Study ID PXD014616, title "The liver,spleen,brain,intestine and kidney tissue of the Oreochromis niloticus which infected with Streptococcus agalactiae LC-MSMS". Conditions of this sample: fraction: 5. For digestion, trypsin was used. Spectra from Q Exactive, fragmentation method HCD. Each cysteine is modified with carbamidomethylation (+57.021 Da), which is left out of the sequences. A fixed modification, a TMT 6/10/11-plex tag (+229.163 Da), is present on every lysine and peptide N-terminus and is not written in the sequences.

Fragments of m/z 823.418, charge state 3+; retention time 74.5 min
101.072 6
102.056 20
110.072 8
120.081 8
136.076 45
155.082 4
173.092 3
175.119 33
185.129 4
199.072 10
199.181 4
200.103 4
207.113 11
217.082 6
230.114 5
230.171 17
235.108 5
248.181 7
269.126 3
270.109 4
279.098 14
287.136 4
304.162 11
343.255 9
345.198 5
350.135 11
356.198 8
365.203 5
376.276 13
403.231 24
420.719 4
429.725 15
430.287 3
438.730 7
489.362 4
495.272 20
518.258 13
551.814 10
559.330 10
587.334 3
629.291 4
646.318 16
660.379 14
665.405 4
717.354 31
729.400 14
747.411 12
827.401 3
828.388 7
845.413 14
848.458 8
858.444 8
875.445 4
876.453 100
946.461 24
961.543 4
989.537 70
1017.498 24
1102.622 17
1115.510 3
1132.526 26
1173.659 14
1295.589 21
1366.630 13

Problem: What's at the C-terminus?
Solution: Arginine (R)

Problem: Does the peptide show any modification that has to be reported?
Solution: No, none to report.

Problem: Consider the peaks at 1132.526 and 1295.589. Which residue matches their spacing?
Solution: The gap amounts to 163.063; the matching residue is tyrosine (Y) at residue mass 163.063.

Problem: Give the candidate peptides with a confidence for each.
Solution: {"ISETSELLAYDATQAQDVER": "confident, 99%"}

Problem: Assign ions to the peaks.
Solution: immonium Q 101.072, immonium E 102.056, immonium Y 136.076, internal AT-18 155.082, internal AT 173.092, y(1) 175.119, internal LA 185.129, internal SE-18 199.072, internal QA 200.103, internal AY-28 207.113, internal SE 217.082, internal TQ 230.114, cleaved tag 230.171, internal AY 235.108, internal YD 279.098, y(2)-17 287.136, y(2) 304.162, b(1) 343.255, internal AYD 350.135, y(3) 403.231, b(2) 430.287, y(4) 518.258, b(3) 559.330, y(5)-17 629.291, y(5) 646.318, b(4) 660.379, y(6) 717.354, b(5)-18 729.400, b(5) 747.411, y(7)-18 827.401, y(7)-17 828.388, y(7) 845.413, a(6) 848.458, b(6)-18 858.444, b(6) 876.453, y(8) 946.461, a(7) 961.543, b(7) 989.537, y(9) 1017.498, b(8) 1102.622, y(10) 1132.526, b(9) 1173.659, y(11) 1295.589, y(12) 1366.630

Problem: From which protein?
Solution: NADH dehydrogenase [ubiquinone] 1 alpha subcomplex subunit 10, mitochondrial (NDUFA10, A0A669BYP2), residues 249 to 268.